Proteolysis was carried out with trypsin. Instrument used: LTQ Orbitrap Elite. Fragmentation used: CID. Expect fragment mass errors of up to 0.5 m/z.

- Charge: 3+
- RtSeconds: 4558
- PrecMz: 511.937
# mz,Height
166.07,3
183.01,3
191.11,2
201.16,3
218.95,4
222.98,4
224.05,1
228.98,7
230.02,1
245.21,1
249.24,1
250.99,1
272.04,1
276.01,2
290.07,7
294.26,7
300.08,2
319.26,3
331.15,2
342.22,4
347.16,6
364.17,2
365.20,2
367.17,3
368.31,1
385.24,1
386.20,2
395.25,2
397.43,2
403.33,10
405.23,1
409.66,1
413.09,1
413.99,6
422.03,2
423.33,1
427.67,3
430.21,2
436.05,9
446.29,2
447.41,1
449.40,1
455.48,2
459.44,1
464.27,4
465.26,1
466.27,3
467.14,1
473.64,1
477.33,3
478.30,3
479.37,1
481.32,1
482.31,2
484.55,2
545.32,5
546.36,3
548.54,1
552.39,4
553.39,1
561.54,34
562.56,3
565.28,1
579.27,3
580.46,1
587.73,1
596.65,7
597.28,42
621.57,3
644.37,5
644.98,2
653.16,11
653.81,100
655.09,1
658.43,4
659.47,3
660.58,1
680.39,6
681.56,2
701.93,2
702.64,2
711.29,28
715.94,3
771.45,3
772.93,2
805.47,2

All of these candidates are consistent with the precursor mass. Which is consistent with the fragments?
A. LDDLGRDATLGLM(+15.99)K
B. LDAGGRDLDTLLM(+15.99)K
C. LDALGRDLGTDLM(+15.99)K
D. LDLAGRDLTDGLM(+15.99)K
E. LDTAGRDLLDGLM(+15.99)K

It's D: LDLAGRDLTDGLM(+15.99)K. Matches among the b and y ions: 6 for A, 9 for B, 10 for C, 15 for D and 13 for E.

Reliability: 99%
Identified fragments:
201.16	a2
294.26	y2
342.22	b3
436.05	y12³⁺
464.27	y4
465.26	y4+i
478.30	b9²⁺
561.54	y10²⁺
579.27	y5
580.46	y5+i
597.28	y11²⁺
653.81	y12²⁺
680.39	y6
681.56	y6+i
711.29	y13²⁺